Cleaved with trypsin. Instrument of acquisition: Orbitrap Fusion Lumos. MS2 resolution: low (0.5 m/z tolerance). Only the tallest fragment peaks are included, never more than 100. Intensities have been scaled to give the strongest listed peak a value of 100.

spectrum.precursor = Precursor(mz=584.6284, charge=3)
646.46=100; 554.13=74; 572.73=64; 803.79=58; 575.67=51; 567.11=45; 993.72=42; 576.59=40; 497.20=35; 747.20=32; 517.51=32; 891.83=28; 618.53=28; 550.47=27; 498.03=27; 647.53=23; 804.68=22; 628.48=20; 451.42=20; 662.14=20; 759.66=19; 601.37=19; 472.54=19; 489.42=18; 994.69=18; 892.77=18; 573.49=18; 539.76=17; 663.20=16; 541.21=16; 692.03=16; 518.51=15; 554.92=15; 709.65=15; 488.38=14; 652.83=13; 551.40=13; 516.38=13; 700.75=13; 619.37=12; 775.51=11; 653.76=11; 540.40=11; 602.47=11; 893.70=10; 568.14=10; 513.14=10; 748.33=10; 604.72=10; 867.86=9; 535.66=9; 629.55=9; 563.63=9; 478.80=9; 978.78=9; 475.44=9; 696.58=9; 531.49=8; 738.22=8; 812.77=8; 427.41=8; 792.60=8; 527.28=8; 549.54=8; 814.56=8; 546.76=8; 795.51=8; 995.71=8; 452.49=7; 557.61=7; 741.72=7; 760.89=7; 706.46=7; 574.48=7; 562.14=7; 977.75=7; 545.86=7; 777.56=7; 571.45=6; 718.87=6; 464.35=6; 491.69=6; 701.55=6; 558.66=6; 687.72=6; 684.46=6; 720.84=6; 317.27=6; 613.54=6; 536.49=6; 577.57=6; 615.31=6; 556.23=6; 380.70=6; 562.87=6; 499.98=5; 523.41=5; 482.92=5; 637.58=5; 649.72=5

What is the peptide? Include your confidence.
KLDDSSEW[Dioxidation]IESLGIK
Match confidence: 90%

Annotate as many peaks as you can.
646.46 -> y6 or b6, 554.13 -> y9++ or b9++, 803.79 -> b14++, 993.72 -> b8, 497.20 -> b8++, 747.20 -> b13++, 517.51 -> y5, 618.53 -> b10++ or a6, 628.48 -> b6-H2O or y6-H2O, 662.14 -> b11++, 759.66 -> y7, 472.54 -> b4, 489.42 -> y8++, 994.69 -> b8 13C, 775.51 -> b7, 812.77 -> y14++, 977.75 -> y8, 317.27 -> y3

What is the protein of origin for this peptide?
Amine oxidase domain-containing protein (SELMODRAFT_446650, D8ST96), residues 155 to 169 (other genes whose proteins hold it: 1).

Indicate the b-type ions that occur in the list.
b4, b7, b8, b11, b13 and b14.